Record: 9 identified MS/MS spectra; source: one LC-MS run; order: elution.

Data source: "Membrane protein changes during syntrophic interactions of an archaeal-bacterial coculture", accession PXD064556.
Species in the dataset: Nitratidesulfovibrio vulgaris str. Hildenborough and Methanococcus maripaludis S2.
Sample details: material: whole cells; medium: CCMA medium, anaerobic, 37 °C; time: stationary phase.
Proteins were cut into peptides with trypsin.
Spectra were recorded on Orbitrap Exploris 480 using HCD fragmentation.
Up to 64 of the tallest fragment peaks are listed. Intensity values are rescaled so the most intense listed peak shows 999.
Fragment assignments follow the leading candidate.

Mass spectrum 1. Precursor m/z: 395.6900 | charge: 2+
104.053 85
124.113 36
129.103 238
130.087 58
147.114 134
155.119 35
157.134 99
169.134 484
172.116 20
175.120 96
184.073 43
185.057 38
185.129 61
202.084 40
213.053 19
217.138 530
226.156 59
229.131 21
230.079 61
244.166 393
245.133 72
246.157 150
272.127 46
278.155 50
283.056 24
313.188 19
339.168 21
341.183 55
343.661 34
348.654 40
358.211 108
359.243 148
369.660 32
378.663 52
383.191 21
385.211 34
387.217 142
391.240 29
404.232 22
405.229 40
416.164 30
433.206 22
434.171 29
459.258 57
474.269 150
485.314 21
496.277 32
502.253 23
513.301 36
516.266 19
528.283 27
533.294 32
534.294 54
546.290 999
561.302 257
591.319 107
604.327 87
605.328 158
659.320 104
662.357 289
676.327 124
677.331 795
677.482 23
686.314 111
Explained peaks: 561.302 y5, 474.269 y4, 246.157 y2, 359.243 y3, 676.327 y6, 175.120 y1, 230.079 b2, 202.084 a2, 229.131 y2-NH3, 213.053 b2-NH3
Best match: NDSDLAR
Probability correct: 90%
Molecular formula: C30H51N11O14
Precursor error: +4.7 ppm
Backbone bonds with an ion: 6 of 6
Source protein: Peptidase, S24 family (DVU_2686, Q728B8)
Likely co-fragmented peptide: IMSTNPK (2+), giving 147.114 y1, 244.166 y2, 245.133 b2, 358.211 y3, 459.258 y4, 546.290 y5, 677.331 y6

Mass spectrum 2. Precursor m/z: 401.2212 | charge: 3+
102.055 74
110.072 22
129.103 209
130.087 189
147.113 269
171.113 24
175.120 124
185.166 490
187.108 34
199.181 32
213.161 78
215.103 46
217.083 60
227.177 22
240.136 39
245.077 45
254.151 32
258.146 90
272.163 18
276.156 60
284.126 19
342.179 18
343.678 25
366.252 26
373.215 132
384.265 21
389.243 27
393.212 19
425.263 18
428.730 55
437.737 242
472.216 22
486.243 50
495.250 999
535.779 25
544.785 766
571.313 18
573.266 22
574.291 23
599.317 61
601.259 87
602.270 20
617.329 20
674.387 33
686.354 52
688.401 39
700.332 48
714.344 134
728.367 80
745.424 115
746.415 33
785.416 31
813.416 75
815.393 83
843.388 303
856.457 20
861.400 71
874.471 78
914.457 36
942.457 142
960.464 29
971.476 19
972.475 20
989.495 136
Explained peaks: 495.250 y8++, 544.785 y9++, 185.166 a2, 147.113 y1, 437.737 y7++, 129.103 y1-H2O, 130.087 y1-NH3, 989.495 y8, 373.215 y6++, 745.424 y6, 258.146 y2-H2O, 213.161 b2, 874.471 y7, 813.416 b7, 102.055 Imm-E, 276.156 y2, 217.083 int DE-CO, 428.730 y7-H2O++, 486.243 y8-H2O++, 215.103 int VD, 245.077 int DE, 187.108 int VD-CO, 674.387 y5, 785.416 a7, 389.243 y3, 535.779 y9-H2O++, 472.216 int DEAR, 856.457 y7-H2O, 972.475 y8-NH3, 971.476 y8-H2O
Best match: LVDEARELEK
Probability correct: 99%
Molecular formula: C51H88N14O19
Precursor error: +5.6 ppm
Backbone bonds with an ion: 8 of 9
Source protein: F420-dependent methylenetetrahydromethanopterin dehydrogenase (mtd, Q6M099)

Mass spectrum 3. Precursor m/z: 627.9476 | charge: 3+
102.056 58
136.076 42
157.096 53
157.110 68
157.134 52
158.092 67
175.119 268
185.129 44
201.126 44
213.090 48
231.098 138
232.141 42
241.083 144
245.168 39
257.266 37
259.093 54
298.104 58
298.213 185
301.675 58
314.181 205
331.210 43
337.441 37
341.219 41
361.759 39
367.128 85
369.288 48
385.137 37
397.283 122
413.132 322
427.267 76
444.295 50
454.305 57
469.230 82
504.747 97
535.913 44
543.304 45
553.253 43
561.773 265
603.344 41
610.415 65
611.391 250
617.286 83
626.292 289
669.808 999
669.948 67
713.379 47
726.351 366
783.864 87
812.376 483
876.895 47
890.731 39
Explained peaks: 669.808 y12++, 812.376 y15++, 726.351 y13++, 413.132 b4-H2O, 626.292 y11++, 175.119 y1, 561.773 y10++, 241.083 b2-H2O, 231.098 a2, 504.747 y9++, 783.864 y14++, 617.286 y11-H2O++, 469.230 y8++, 157.110 y1-H2O, 158.092 y1-NH3, 298.104 b3-H2O, 102.056 a1, 301.675 y5++, 259.093 b2, 876.895 y16++, 201.126 int LS, 553.253 y10-NH3++, 136.076 Imm-Y
Best match: EEGDLSENAGYDAARER
Probability correct: 99%
Molecular formula: C75H116N24O33
Precursor error: +3.9 ppm
Backbone bonds with an ion: 11 of 16
Source protein: Transcription elongation factor GreA (greA, Q725M4)

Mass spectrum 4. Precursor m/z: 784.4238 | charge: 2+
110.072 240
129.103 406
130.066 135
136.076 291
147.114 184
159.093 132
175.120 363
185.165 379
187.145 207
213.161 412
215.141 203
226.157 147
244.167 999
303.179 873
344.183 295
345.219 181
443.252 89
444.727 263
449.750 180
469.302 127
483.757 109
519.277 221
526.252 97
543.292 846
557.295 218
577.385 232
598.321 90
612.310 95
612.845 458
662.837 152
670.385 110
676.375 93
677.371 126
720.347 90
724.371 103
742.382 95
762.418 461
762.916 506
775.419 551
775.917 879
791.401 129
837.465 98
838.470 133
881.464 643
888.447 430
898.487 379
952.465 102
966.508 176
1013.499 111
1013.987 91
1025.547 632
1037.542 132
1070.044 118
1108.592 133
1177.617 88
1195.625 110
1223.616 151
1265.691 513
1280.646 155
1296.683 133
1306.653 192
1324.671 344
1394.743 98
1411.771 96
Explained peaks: 244.167 y2, 775.917 precursor-H2O++ isotope, 775.419 precursor-H2O++, 129.103 y1-H2O, 1324.671 b11, 110.072 Imm-H, 519.277 b9++, 1306.653 b11-H2O, 147.114 y1, 345.219 y3, 966.508 b8, 662.837 b11++, 1223.616 b10, 226.157 y2-H2O, 1296.683 a11, 1037.542 b9, 159.093 Imm-W, 1195.625 y10, 483.757 b8++, 724.371 b6, 837.465 b7, 612.310 b10++, 676.375 y11++, 598.321 y10++, 1177.617 y10-H2O
Best match: TDRTHLIEAWTPK
Probability correct: 99%
Molecular formula: C70H110N20O21
Precursor error: +11.2 ppm
Backbone bonds with an ion: 9 of 12
Source protein: A-type ATP synthase subunit I (atpI, Q6LYF2)
Likely co-fragmented peptide: TLEVNIPAGVRDGAR (2+), giving 175.120 y1, 215.141 b2, 303.179 y3, 344.183 b3, 443.252 b4, 557.295 b5, 838.470 b8, 898.487 y9, 1265.691 b12

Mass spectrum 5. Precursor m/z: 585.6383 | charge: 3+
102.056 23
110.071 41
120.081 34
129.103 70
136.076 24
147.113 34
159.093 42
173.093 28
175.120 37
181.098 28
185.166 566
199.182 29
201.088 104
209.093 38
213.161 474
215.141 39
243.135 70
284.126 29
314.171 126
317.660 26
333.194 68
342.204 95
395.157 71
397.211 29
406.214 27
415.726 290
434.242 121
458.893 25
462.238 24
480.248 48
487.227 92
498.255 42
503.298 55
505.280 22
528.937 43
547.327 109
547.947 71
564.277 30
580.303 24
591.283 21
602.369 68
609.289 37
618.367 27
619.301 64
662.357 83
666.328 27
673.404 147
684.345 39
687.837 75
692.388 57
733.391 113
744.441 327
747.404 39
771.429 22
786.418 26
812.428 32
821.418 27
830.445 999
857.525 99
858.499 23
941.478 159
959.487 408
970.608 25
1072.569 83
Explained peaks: 687.837 y11++, 547.947 y14+++, 243.135 y4-H2O++, 333.194 b6++, 528.937 y13+++, 110.071 Imm-H, 684.345 b12++, 175.120 y1, 120.081 Imm-F, 821.418 y14++, 317.660 y5++, 102.056 Imm-E
Best match: LGPLHFEIVDMDGRR
Probability correct: 90%
Molecular formula: C77H123N23O22S
Precursor error: -0.2 ppm
Backbone bonds with an ion: 7 of 14
Source protein: CBS/transporter associated domain protein (DVU_2148, Q72A49)
Likely co-fragmented peptide: AELIAAVSQLR (2+), giving 201.088 b2, 314.171 b3, 503.298 y4, 602.369 y5, 673.404 y6, 744.441 y7, 857.525 y8, 970.608 y9

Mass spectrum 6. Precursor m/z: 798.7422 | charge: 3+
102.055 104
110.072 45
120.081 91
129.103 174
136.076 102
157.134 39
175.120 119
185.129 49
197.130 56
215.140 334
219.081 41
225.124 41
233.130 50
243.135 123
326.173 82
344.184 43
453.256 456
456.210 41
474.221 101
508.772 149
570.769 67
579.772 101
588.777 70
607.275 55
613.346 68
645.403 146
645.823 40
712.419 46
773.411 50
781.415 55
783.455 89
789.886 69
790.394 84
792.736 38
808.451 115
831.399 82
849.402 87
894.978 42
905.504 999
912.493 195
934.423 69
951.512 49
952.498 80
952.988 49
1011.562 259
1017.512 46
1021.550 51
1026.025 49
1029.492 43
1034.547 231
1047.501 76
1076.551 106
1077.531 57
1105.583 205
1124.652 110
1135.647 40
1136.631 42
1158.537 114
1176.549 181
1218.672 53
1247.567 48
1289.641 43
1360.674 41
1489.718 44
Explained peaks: 905.504 y7, 453.256 y7++, 215.140 a2, 1034.547 y8, 1105.583 y9, 1176.549 b10, 508.772 y8-H2O++, 243.135 b2, 175.120 y1, 808.451 y6, 1158.537 b10-H2O, 1076.551 y18++, 102.055 a1, 136.076 Imm-Y, 579.772 b10-H2O++, 120.081 Imm-F, 849.402 b7, 831.399 b7-H2O, 326.173 b3-H2O, 952.498 y16++, 1047.501 b9, 588.777 b10++, 1218.672 y10, 773.411 y13++, 185.129 int LA, 1026.025 y17++, 1017.512 y8-NH3, 1489.718 b13, 1029.492 b9-H2O, 344.184 b3, 1289.641 b11, 894.978 y15++, 456.210 int DKDP, 225.124 b2-H2O, 1360.674 b12, 157.134 int LA-CO, 792.736 precursor-H2O+++
Best match: EITFDKDPTELAEPYGWVKR
Probability correct: 99%
Molecular formula: C110H164N26O34
Precursor error: +6.0 ppm
Backbone bonds with an ion: 12 of 19
Source protein: Type-2 serine--tRNA ligase (serS, O30520)

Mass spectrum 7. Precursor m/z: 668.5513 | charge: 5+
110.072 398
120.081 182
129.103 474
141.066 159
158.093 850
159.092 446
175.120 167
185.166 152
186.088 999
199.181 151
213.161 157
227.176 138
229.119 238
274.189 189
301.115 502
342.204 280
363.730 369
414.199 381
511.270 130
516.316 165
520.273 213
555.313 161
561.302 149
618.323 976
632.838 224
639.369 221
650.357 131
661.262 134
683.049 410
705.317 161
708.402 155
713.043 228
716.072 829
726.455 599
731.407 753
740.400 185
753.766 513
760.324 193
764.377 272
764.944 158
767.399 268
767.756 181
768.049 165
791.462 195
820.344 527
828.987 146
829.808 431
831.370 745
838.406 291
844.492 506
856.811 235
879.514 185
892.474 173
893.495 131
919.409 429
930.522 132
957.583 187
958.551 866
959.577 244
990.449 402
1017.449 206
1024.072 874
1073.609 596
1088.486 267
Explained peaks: 158.093 y1-NH3, 726.455 y6, 110.072 Imm-H, 363.730 y6++, 838.406 b14++, 342.204 int LEV, 764.377 b6, 767.399 y22+++, 713.043 y21+++, 632.838 y12++, 520.273 b8++, 274.189 y2, 740.400 y14++, 120.081 Imm-F, 892.474 b7, 175.120 y1, 516.316 y4, 555.313 y16+++, 650.357 y19+++, 511.270 b8-H2O++
Best match: FRPYAEKFYGMLGDLASKADGSAHPLLEVR
Probability correct: 90%
Molecular formula: C152H232N40O43S
Precursor error: +8.5 ppm
Backbone bonds with an ion: 12 of 29
Source protein: ATP synthase gamma chain (atpG, Q72E03)
Likely co-fragmented peptide: NADLIVMGTTGKTGLDKLLLGSVAER (4+), giving 186.088 b2, 301.115 b3, 414.199 b4, 561.302 y5, 618.323 y6, 731.407 y7, 844.492 y8, 957.583 y9

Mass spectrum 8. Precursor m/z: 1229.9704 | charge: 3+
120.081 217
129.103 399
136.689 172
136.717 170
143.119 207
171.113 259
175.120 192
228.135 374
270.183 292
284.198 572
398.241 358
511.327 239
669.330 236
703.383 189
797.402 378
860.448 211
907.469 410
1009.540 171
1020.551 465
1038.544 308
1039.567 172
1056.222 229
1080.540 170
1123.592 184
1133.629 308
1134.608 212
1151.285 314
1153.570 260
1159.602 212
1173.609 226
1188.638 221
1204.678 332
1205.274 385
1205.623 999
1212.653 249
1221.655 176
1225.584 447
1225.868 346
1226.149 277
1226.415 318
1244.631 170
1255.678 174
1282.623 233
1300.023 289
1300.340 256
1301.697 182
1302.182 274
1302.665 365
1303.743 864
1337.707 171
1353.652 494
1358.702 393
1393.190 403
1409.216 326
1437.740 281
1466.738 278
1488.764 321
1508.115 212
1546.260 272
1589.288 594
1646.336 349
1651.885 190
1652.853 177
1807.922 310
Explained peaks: 1589.288 y30++, 129.103 y1-H2O, 1358.702 y25++, 797.402 b8-NH3, 398.241 b4, 270.183 b3, 1437.740 y27++, 171.113 b2, 511.327 b5, 1173.609 y22++, 860.448 y16++, 143.119 a2, 703.383 y13++, 1009.540 y9
Best match: GLVQISDTSAIEQAVDEVIAENPAEVEAYRGGKTK
Probability correct: 90%
Molecular formula: C158H259N43O58
Precursor error: +6.9 ppm
Backbone bonds with an ion: 10 of 34
Source protein: Aspartyl/glutamyl-tRNA(Asn/Gln) amidotransferase subunit B (gatB, Q72AV5)

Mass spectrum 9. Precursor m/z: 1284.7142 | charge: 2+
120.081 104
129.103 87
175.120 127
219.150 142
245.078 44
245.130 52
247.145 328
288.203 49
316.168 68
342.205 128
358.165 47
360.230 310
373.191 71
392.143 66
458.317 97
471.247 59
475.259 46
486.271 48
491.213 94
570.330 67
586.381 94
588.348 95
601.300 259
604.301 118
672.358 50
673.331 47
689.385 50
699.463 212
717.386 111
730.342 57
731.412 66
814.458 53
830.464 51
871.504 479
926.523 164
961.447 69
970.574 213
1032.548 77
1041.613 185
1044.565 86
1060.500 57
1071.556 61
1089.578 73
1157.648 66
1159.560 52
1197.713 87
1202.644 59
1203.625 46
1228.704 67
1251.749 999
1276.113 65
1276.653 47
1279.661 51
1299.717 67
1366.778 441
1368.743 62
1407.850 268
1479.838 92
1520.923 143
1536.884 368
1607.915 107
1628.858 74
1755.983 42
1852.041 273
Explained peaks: 1251.749 y12, 871.504 y8, 1366.778 y13, 1536.884 y15, 247.145 b2, 360.230 b3, 1852.041 y18, 601.300 int PFAGID, 970.574 y9, 699.463 y6, 1041.613 y10, 926.523 y18++, 219.150 a2, 342.205 int LLD, 175.120 y1, 717.386 b6, 1607.915 y16, 120.081 Imm-F, 458.317 y4, 588.348 b5, 1032.548 b9, 1089.578 b10, 373.191 int PFAG, 316.168 int PFA, 570.330 b5-H2O, 1071.556 b10-H2O, 1202.644 b11, 471.247 int LLDE, 245.130 int PF, 288.203 y2, 486.271 int PFAGI, 358.165 int LDE, 245.078 int DE
Best match: FVLLDEPFAGIDPLAVGDIQGLIR
Probability correct: 99%
Molecular formula: C120H190N28O34
Precursor error: +5.4 ppm
Backbone bonds with an ion: 16 of 23
Source protein: ABC transporter, ATP-binding protein (DVU_1627, Q72BK8)